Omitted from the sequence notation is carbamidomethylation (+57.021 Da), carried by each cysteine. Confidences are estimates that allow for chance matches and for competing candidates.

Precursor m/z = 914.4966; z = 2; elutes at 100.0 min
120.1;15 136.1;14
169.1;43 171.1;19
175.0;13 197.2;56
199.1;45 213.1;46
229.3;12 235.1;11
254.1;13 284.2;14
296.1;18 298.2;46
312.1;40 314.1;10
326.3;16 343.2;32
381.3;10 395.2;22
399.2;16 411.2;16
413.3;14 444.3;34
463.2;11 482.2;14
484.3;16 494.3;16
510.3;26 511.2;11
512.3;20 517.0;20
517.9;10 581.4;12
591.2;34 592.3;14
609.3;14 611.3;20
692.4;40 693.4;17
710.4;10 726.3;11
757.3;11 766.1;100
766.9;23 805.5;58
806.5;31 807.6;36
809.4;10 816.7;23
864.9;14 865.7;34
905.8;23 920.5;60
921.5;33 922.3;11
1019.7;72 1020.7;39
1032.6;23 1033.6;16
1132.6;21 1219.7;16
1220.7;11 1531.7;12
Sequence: VPTPDVSLVDLTFTPAR
Chance of being right: 99%
Modified residues: none
Chemical formula: C83H134N20O26
Calculated mass: 1826.9778 Da
Precursor mass error: +0.5 ppm
Backbone bonds with an ion: 14 of 16
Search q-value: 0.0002
Peak annotations:
120.1;15 [immonium F] 136.1;14 [none]
169.1;43 [a2] 171.1;19 [none]
175.0;13 [y1] 197.2;56 [b2]
199.1;45 [none] 213.1;46 [none]
229.3;12 [none] 235.1;11 [none]
254.1;13 [none] 284.2;14 [none]
296.1;18 [none] 298.2;46 [b3]
312.1;40 [none] 314.1;10 [none]
326.3;16 [y3-NH3] 343.2;32 [y3]
381.3;10 [none] 395.2;22 [b4]
399.2;16 [none] 411.2;16 [none]
413.3;14 [none] 444.3;34 [y4]
463.2;11 [none] 482.2;14 [a5]
484.3;16 [none] 494.3;16 [none]
510.3;26 [b5 or y9++] 511.2;11 [none]
512.3;20 [none] 517.0;20 [none]
517.9;10 [none] 581.4;12 [a6]
591.2;34 [y5] 592.3;14 [y5 iso1]
609.3;14 [b6] 611.3;20 [none]
692.4;40 [y6] 693.4;17 [y6 iso1]
710.4;10 [none] 726.3;11 [none]
757.3;11 [none] 766.1;100 [y14++]
766.9;23 [none] 805.5;58 [y7]
806.5;31 [y7 iso1] 807.6;36 [none]
809.4;10 [b8] 816.7;23 [y15++]
864.9;14 [y16++] 865.7;34 [none]
905.8;23 [precursor-H2O++] 920.5;60 [y8]
921.5;33 [y8 iso1] 922.3;11 [none]
1019.7;72 [y9] 1020.7;39 [y9 iso1]
1032.6;23 [none] 1033.6;16 [none]
1132.6;21 [y10] 1219.7;16 [y11]
1220.7;11 [y11 iso1] 1531.7;12 [none]

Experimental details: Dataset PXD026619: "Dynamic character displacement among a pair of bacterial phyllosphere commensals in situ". The study's record names Rhizobium sp. Leaf68 and Sphingomonas sp. Leaf257. Proteins were digested with trypsin. The instrument was Orbitrap Fusion, and the fragmentation method was HCD. Fragment tolerance: 0.5 m/z.